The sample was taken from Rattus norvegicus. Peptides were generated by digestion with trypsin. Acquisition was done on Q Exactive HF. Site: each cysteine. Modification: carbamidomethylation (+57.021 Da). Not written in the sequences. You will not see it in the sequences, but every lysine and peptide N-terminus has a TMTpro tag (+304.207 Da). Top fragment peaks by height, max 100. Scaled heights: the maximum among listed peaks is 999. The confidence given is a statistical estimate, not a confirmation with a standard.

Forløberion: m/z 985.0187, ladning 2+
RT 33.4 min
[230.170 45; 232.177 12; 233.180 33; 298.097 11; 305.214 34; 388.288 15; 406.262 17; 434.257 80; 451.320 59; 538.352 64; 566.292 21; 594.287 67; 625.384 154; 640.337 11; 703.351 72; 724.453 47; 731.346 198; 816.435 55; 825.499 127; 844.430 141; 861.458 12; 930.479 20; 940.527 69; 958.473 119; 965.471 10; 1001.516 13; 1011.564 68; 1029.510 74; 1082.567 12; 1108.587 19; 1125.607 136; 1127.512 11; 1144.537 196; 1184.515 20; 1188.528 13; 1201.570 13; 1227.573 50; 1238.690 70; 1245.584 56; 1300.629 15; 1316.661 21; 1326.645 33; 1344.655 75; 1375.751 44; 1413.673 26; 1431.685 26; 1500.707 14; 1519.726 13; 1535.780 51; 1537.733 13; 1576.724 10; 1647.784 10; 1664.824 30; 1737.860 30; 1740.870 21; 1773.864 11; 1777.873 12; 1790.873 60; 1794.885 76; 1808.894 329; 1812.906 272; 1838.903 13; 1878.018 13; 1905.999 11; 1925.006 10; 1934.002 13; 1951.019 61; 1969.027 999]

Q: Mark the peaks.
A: 451.32 = y1 +K; 538.35 = y2 +S; 625.38 = y3 +S; 724.45 = y4 +V; 825.50 = y5 +T; 940.53 = y6 +D; 1011.56 = y7 +A; 1125.61 = y8 +N; 1238.69 = y9 +L; 1375.75 = y10 +H; 1535.78 = y11 +C; 434.26 = b1 +E; 594.29 = b2 +C; 731.35 = b3 +H; 844.43 = b4 +L; 958.47 = b5 +N; 1029.51 = b6 +A; 1144.54 = b7 +D; 1245.58 = b8 +T; 1344.66 = b9 +V; 1431.69 = b10 +S; 1108.59 = y8-NH3; 1127.51 = b7-NH3; 1227.57 = b8-H2O; 1326.65 = b9-H2O; 1413.67 = b10-H2O; 1500.71 = b11-H2O; 406.26 = a1; 566.29 = a2; 703.35 = a3; 816.44 = a4; 930.48 = a5; 1001.52 = a6; 1316.66 = a9; 1969.03 = precursor; 298.10 = int. CH; 305.21 = intact tag

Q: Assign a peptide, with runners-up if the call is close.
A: ECHLNADTVSSK (99%)

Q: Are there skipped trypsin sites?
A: No missed sites.

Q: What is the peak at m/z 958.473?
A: The peak at m/z 958.473 is the ion b5, which here means the first 5 residues (ECHLN), charge 1+.

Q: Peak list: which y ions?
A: y1, y2, y3, y4, y5, y6, y7, y8, y9, y10 and y11.